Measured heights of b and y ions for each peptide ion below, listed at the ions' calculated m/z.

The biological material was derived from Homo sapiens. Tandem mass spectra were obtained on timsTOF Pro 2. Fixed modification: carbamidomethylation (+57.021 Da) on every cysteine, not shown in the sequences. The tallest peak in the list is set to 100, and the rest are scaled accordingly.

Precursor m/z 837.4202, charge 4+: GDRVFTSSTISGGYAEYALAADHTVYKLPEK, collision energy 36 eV
(1142.068 100) (y21^2+)
(1098.552 75) (y20^2+)
(633.310 62) (b13^2+)
(951.453 60) (b9)
(676.341 56) (b6)
(959.999 47) (y17^2+)
(924.481 46) (y16^2+)
(425.706 45) (b8^2+)
(742.909 43) (y13^2+)
(1070.042 42) (y19^2+)
(576.288 41) (b11^2+)
(714.841 38) (b14^2+)
(650.848 38) (y11^2+)
(604.799 37) (b12^2+)
(476.230 36) (b9^2+)
(486.292 35) (y4)
(1041.531 34) (y18^2+)
(1064.537 34) (b10)
(750.360 32) (b15^2+)
(575.294 32) (b5)
(532.772 31) (b10^2+)
(1151.569 30) (b11)
(373.208 29) (y3)
(778.428 28) (y14^2+)
(896.413 27) (b17^2+)
(777.451 25) (y6)
(859.959 24) (y15^2+)
(1371.727 24) (y12)
(850.405 24) (b8)
(1198.610 22) (y22^2+)
(1300.690 19) (y11)
(1428.675 19) (b14)
(1265.612 16) (b13)
(1484.811 16) (y13)
(1114.625 14) (y9)
(763.373 7) (b7)

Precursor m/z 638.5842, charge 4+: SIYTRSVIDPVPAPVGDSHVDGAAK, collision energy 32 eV
(576.786 100) (y12^2+)
(660.831 54) (y14^2+)
(566.803 22) (b10^2+)
(518.277 19) (b9^2+)
(1035.547 19) (b9)
(920.520 17) (b8)
(612.304 15) (y13^2+)
(528.259 14) (y11^2+)
(807.436 12) (b7)
(956.443 10) (y10)
(621.336 8) (b5)
(478.725 8) (y10^2+)
(1055.512 8) (y11)
(346.208 8) (y4)
(392.701 7) (y8^2+)
(461.235 7) (y5)
(784.395 7) (y8)
(1223.601 7) (y13)
(560.304 6) (y6)
(708.367 6) (b6)
(758.891 6) (y16^2+)
(218.150 6) (y2)
(710.365 6) (y15^2+)
(1152.564 5) (y12)
(404.222 5) (b7^2+)
(289.187 5) (y3)
(697.363 5) (y7)
(450.215 5) (y9^2+)
(465.234 5) (b4)
(1232.645 4) (y24^2+)
(616.338 4) (b11^2+)
(311.171 3) (b5^2+)
(1419.723 3) (y15)
(899.422 3) (y9)
(1132.600 3) (b10)
(1320.654 2) (y14)
(884.467 2) (b17^2+)
(1231.668 2) (b11)

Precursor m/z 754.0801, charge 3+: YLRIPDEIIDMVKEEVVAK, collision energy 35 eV
(887.462 100) (b7)
(218.150 91) (y2)
(858.455 86) (b14^2+)
(922.977 83) (b15^2+)
(574.305 81) (y10^2+)
(444.235 77) (b7^2+)
(1000.546 72) (b8)
(1228.657 72) (b10)
(802.467 70) (y7)
(401.737 67) (y7^2+)
(516.792 63) (y9^2+)
(914.492 61) (y16^2+)
(546.340 55) (b4)
(992.543 55) (y17^2+)
(500.777 53) (b8^2+)
(614.832 52) (b10^2+)
(901.535 51) (y8)
(972.511 51) (b16^2+)
(433.256 51) (b3)
(545.329 50) (y5)
(630.847 50) (y11^2+)
(674.372 50) (y6)
(1022.045 49) (b17^2+)
(451.271 48) (y8^2+)
(643.393 48) (b5)
(758.420 45) (b6)
(1057.564 45) (b18^2+)
(687.389 44) (y12^2+)
(680.352 41) (b11^2+)
(751.910 40) (y13^2+)
(416.287 40) (y4)
(317.218 34) (y3)
(1032.576 34) (y9)
(1458.766 33) (b12)
(1147.603 26) (y10)
(557.319 26) (b9^2+)
(1113.630 23) (b9)
(1260.687 10) (y11)
(1586.861 5) (b13)

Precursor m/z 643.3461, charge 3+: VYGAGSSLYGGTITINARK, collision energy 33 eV
(833.450 100) (y17^2+)
(702.426 60) (y6)
(804.939 51) (y16^2+)
(740.910 50) (y14^2+)
(914.981 47) (y18^2+)
(769.420 39) (y15^2+)
(597.336 34) (y11^2+)
(653.878 33) (y12^2+)
(391.198 25) (b4)
(488.294 25) (y4)
(697.394 24) (y13^2+)
(601.378 24) (y5)
(1030.600 22) (y10)
(973.579 22) (y9)
(408.259 22) (y7^2+)
(916.557 18) (y8)
(535.251 17) (b6)
(320.160 16) (b3)
(1193.664 16) (y11)
(815.510 16) (y7)
(891.463 15) (b18^2+)
(1327.653 13) (b14)
(458.782 12) (y8^2+)
(735.367 12) (b8)
(1306.748 11) (y12)
(374.251 6) (y3)